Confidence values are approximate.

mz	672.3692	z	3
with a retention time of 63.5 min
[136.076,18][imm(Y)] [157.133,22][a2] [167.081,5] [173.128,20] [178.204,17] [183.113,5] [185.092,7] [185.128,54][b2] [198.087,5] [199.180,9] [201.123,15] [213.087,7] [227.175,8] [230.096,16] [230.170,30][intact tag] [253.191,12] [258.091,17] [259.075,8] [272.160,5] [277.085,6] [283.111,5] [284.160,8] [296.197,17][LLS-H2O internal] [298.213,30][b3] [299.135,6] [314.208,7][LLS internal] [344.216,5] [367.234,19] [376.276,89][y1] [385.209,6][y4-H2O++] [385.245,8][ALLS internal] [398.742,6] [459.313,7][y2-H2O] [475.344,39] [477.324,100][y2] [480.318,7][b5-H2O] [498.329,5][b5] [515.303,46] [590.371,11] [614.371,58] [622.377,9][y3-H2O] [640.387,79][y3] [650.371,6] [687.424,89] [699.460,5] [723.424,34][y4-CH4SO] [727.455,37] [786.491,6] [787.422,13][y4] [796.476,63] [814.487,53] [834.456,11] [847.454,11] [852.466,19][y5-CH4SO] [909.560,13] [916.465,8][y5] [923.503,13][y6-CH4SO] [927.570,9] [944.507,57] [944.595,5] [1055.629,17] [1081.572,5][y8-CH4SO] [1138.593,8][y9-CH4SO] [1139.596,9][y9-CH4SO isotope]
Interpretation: LALLSLTTGGTAEM[Oxidation]YTK[TMT6plex] (prob. 95%)
Elemental formula: C86[13C]4H152N19[15N]O29S
Calculated mass: 2014.0859 Da
Precursor mass error: -0.1 ppm
Backbone bonds with an ion: 8 of 16
Protein match: Ribosyldihydronicotinamide dehydrogenase [quinone] (Nqo2, Q9JI75)
Position in protein: 142-158
Species: Mus musculus
Observed mass: 2014.086 Da
Order not shown by the fragments: L1-A2, L4-S5, L6-A12

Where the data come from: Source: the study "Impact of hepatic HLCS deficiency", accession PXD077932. Origin (species): Mus musculus. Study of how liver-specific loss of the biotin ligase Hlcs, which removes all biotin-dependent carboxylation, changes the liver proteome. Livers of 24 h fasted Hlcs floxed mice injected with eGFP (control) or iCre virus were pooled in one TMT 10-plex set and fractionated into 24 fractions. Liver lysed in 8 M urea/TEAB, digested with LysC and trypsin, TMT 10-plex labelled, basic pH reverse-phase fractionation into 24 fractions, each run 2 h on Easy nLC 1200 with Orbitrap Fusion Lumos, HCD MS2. Sample conditions: run type: fraction series; material: liver; genotype: Hlcs floxed; time: 24 h fasted; tmt mix: eGFP-injected control and iCre-injected Hlcs liver knockout; fraction: 8. Enzyme used for proteolysis: trypsin. Instrument: Orbitrap Fusion Lumos (fragmentation by HCD).